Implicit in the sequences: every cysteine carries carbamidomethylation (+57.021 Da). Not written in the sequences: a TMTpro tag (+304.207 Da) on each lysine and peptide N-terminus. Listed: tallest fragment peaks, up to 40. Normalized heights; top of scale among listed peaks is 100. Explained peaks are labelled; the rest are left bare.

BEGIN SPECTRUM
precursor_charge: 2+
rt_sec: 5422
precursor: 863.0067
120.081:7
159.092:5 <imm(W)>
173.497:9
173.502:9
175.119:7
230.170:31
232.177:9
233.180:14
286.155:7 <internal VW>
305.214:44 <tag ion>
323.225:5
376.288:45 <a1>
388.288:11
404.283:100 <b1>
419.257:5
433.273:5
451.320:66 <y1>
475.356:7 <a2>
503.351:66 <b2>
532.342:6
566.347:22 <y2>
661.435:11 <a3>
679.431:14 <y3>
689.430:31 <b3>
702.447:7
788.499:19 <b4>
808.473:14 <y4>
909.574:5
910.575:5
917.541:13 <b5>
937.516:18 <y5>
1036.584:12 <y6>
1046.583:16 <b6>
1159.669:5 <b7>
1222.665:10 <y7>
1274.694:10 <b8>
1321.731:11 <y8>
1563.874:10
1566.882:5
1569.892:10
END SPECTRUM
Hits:
* VVWVEELDK (50%)
* VVWVEEIDK (50%)
The I/L forms fit the peaks equally well.

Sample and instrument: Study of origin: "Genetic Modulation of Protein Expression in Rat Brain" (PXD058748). Source organism: Rattus norvegicus. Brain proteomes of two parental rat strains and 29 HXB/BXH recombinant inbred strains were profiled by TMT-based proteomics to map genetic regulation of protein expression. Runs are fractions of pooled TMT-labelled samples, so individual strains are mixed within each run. The sample: material: whole brain. For digestion, trypsin was used. Note that the data were acquired on Orbitrap Fusion with HCD fragmentation.